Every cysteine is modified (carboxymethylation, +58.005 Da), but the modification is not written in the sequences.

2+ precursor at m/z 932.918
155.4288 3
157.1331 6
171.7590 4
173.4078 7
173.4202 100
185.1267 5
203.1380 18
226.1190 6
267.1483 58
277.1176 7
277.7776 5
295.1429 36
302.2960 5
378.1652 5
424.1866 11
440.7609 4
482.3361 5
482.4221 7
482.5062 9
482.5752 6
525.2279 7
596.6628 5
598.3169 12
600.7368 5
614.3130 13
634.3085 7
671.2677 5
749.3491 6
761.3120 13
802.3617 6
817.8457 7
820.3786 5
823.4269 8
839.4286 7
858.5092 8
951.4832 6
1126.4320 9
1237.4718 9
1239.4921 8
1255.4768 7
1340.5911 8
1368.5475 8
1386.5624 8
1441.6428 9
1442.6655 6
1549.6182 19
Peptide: FFETCDLDNDKYIAL, near certain, 99%
Chemical formula: C84H121N17O29S
Cleavages seen: 7 of 14
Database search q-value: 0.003
Organism: Homo sapiens
Specificity: one end was not made by the enzyme
Stretches of unproven order: C5-L7, D8-K11, A14-L15
Marked peaks:
  185.1267 y2-H2O
  203.1380 y2
  267.1483 a2
  295.1429 b2
  378.1652 internal-FET
  424.1866 b3
  525.2279 b4
  951.4832 y8
  1340.5911 y11
  1368.5475 b11-H2O
  1386.5624 b11
  1441.6428 y12
  1549.6182 b12

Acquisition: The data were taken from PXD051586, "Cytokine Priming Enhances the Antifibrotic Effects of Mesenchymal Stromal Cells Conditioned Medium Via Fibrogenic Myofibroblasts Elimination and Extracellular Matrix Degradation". The biological material was derived from Homo sapiens. Digestion enzyme: trypsin. Spectra from Orbitrap Fusion.